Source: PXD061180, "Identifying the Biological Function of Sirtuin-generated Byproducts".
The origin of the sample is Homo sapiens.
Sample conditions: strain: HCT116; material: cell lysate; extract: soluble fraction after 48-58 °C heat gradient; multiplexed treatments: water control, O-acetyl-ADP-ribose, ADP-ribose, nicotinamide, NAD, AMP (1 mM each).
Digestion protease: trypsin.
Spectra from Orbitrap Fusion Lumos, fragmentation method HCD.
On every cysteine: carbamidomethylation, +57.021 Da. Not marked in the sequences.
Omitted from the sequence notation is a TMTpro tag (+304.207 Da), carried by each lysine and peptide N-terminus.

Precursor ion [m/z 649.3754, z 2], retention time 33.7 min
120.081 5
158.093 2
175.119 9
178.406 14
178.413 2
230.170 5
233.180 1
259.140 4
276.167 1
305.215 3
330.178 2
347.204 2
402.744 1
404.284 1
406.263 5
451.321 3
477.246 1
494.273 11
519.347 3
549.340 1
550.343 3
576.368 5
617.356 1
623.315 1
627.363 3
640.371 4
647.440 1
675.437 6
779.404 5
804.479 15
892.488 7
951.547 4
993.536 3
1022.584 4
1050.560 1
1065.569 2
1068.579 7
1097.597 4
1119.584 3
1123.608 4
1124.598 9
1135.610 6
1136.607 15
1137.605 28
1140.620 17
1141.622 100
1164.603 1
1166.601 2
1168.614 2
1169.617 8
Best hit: TIGVEFATR - 0.99
Calculated mass: 1296.7362 Da
Explained intensity: 29%
Bonds covered: 8 of 8
Cleavage: one end was not made by the enzyme
Stretches of unproven order: none
Matched peaks: b_5 (804.479), y_4 (494.273), y_1 (175.119), y_8 (892.488), b_4 (675.437), y_7 (779.404), immonium F (120.081), b_1 (406.263), b_3 (576.368), b_7 (1022.584), b_6 (951.547), precursor-18^2 (640.371), y_2-17 (259.140), b_2 (519.347), cleaved tag (305.215), y_3-17 (330.178), y_1-17 (158.093), y_3 (347.204), y_5 (623.315), a_4 (647.440), y_4-17 (477.246), y_2 (276.167)